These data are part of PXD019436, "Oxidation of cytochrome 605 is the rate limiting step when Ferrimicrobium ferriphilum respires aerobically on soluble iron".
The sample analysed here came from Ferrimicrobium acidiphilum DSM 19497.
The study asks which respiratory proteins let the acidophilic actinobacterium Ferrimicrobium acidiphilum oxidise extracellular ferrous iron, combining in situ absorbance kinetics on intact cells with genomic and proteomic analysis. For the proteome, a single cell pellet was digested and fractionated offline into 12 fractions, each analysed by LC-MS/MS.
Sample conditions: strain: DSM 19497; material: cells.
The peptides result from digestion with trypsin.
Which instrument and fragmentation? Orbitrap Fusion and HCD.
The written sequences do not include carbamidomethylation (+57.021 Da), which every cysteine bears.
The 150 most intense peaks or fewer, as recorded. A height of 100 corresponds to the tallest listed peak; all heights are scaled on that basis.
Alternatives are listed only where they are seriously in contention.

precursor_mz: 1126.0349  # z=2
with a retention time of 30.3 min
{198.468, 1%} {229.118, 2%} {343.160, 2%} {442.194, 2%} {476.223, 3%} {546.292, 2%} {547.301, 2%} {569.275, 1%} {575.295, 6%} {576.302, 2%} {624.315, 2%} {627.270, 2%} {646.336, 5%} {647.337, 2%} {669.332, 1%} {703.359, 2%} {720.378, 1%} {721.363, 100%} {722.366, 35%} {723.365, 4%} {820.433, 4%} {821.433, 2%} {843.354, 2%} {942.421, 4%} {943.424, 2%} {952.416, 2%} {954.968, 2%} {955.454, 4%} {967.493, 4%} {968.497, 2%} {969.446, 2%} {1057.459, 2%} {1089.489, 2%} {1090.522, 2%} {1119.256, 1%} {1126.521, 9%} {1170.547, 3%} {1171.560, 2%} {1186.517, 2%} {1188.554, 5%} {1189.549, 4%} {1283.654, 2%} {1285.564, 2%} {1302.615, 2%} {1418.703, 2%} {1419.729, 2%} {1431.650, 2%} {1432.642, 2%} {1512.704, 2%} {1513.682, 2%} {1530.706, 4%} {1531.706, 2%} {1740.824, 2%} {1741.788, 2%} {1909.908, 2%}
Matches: unknown